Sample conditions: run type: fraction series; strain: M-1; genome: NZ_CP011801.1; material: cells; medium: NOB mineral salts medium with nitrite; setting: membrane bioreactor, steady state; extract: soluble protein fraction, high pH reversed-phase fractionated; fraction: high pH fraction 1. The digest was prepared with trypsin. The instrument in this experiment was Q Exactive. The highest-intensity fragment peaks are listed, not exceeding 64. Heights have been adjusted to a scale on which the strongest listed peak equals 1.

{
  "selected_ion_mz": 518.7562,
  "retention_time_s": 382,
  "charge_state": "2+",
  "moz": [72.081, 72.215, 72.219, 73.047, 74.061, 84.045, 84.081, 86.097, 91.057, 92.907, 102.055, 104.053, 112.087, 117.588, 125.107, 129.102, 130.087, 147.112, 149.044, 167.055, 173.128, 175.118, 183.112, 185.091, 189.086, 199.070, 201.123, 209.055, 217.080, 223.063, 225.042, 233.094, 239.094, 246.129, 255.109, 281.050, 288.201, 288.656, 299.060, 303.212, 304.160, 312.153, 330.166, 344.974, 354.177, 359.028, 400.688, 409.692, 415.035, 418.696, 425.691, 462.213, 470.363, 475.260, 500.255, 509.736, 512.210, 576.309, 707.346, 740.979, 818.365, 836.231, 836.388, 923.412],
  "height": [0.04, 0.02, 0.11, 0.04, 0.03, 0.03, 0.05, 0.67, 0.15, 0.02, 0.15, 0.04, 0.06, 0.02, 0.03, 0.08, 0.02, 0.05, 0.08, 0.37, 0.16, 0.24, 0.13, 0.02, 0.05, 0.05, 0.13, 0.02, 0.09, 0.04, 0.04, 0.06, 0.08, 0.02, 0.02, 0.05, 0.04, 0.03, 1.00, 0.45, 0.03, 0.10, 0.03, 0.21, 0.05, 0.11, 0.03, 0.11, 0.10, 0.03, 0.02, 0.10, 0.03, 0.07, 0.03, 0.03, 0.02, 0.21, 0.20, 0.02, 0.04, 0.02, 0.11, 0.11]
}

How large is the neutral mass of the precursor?
Taking the proton mass 1.00728 off the m/z and then multiplying by 2 gives 1035.498 Da.

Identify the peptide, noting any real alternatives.
LSEMTGDKR [0.99]

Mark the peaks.
74.061: imm T; 84.045: imm E-H2O; 84.081: imm K-NH3; 86.097: imm L/I; 102.055: imm E; 104.053: imm M; 112.087: imm R-NH3; 173.128: a2; 175.118: y1; 183.112: b2-H2O; 189.086: internal-SE-CO; 199.070: internal-SE-H2O; 201.123: b2; 217.080: internal-SE; 233.094: internal-MT; 288.656: y5^2+; 303.212: y2; 312.153: b3-H2O; 330.166: b3; 354.177: y6^2+; 409.692: y7-H2O^2+; 418.696: y7^2+; 462.213: y8^2+; 475.260: y4; 576.309: y5; 707.346: y6; 836.388: y7; 923.412: y8